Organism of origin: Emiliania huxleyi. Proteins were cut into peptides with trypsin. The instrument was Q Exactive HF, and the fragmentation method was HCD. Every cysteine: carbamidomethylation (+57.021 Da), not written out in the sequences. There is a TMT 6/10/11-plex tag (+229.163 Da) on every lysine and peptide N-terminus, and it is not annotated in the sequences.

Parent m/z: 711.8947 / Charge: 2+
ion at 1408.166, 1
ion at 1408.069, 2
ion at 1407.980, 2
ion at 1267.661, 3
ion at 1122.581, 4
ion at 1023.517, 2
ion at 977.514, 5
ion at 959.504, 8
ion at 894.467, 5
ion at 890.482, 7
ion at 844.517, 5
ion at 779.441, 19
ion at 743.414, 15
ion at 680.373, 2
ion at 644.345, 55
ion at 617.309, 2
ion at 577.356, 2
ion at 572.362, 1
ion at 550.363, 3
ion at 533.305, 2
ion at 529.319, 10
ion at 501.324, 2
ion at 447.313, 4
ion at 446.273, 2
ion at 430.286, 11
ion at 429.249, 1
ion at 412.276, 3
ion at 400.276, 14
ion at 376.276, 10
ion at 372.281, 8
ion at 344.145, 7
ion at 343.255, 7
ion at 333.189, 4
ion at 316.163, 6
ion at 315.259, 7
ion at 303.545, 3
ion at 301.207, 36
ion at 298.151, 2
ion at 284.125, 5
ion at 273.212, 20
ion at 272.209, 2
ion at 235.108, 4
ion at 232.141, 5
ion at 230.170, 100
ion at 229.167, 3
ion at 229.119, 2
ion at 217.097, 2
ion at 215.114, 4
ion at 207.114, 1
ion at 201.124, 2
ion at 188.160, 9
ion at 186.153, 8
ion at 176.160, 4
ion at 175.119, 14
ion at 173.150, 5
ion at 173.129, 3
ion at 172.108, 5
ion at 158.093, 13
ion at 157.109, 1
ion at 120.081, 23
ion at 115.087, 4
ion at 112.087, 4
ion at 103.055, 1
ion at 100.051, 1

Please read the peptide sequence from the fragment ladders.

The 2+ precursor ion, m/z 711.8947, has neutral mass 1421.775 Da.

y ions in order from the C-terminus, measured from water plus a proton (19.018):
y1 175.119: +156.101 = R
y2 232.141: +57.022 = G
y3 333.189: +101.048 = T
y4 446.273: +113.084 = L/I
y5 533.305: +87.032 = S
y6 680.373: +147.068 = F
y7 779.441: +99.068 = V
y8 894.467: +115.026 = D
y9 1023.517: +129.050 = E
y10 1122.581: +99.064 = V
Mass difference, last y ion to MH+: 300.20 = A with the terminal +229.16

Series: b; read from: N-terminus; start: a proton (1.007):
b1 301.207: +300.200 = A with the terminal +229.16
b2 400.276: +99.069 = V
b3 529.319: +129.043 = E
b4 644.345: +115.026 = D
b5 743.414: +99.069 = V
b6 890.482: +147.068 = F
b7 977.514: +87.032 = S

The spectrum matches AVEDVFSITGR, whose calculated mass is 1421.772 Da. The mass differences alone cannot distinguish L from I.

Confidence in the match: 99%
Peak annotations: whole tag 230.170, b4 644.345, b1 301.207, imm F 120.081, a1 273.212, y7 779.441, b5 743.414, y1 175.119, b2 400.276, y1-NH3 158.093, b3 529.319, a2 372.281, b7-H2O 959.504, internal VED 344.145, b6 890.482, y3-NH3 316.163, y8 894.467, y2 232.141, b7 977.514, y3 333.189, y2-NH3 215.114, imm R-NH3 112.087, internal FS 235.108, y10 1122.581, internal SI-CO 173.129, a3 501.324, y9 1023.517, internal FS-H2O 217.097, internal SI 201.124, y4 446.273, y6 680.373, internal VE 229.119, y5 533.305, y1-H2O 157.109, internal FS-CO 207.114, y4-NH3 429.249